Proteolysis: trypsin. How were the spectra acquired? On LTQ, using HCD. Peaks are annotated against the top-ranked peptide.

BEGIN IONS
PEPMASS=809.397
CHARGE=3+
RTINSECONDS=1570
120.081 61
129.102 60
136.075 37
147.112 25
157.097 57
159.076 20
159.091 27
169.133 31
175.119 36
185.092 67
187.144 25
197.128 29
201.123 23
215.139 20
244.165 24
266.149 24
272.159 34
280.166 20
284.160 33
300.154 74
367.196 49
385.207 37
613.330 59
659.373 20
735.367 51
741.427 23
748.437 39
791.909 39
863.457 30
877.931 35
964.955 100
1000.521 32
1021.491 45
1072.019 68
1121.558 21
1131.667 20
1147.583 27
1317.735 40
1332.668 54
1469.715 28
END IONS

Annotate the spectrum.
175.12 is y1; 748.44 is y6; 863.46 is y7; 1000.52 is y8; 1147.58 is y9; 1332.67 is y11; 1469.72 is y12; 735.37 is y12++; 791.91 is y13++; 877.93 is y15++; 964.96 is y16++; 1021.49 is y17++; 1072.02 is y18++; 1121.56 is y19++; 185.09 is b2; 284.16 is b3; 385.21 is b4; 266.15 is b3-H2O; 367.20 is b4-H2O; 157.10 is a2; 169.13 is int(PV-CO); 187.14 is int(TI-CO); 197.13 is int(PV); 201.12 is int(VT); 215.14 is int(TI); 300.15 is int(DLA); 120.08 is immonium F

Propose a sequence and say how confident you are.
1. SPVTIC(+71.04)GDIHGQFHDLAELFR (high, 90%)

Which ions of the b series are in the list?
b2, b3 and b4.

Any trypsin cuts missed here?
No.